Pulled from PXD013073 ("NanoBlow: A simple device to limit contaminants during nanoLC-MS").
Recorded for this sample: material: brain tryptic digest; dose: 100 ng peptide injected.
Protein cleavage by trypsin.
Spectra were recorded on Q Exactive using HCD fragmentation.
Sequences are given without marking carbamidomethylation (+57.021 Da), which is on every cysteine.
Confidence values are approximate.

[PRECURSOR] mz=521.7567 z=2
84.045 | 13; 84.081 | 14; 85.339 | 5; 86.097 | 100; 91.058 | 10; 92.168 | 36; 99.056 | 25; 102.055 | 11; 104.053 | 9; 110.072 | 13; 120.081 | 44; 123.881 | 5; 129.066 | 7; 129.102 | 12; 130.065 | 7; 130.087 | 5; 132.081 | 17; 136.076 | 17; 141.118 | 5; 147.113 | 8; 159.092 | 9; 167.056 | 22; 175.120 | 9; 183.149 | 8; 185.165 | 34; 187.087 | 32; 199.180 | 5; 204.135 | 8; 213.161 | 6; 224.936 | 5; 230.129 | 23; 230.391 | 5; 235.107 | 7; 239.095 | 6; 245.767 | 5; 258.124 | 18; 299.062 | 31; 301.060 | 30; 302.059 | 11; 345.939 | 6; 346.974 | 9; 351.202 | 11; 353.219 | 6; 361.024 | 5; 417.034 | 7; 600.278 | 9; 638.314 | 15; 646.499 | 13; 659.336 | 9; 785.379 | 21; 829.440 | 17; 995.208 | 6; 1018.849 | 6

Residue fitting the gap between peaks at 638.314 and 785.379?
The spacing of 147.065 matches phenylalanine (F), whose residue mass is 147.068.

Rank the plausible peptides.
AWFSEAFGK
Reliability: very high

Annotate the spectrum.
Imm-E-H2O (84.045) | Imm-K-NH3 (84.081) | Imm-E (102.055) | Imm-F (120.081) | y_1-H2O (129.102) | y_1-NH3 (130.087) | y_1 (147.113) | Imm-W (159.092) | y_2 (204.135) | a_2 (230.129) | b_2 (258.124) | y_3 (351.202) | y_6 (638.314) | y_7 (785.379)

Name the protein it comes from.
Apolipoprotein C-I (Apoc1, P34928), residues 70 to 78.

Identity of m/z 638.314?
m/z 638.314 is identified as y_6, representing the last 6 residues (SEAFGK), charge 1+.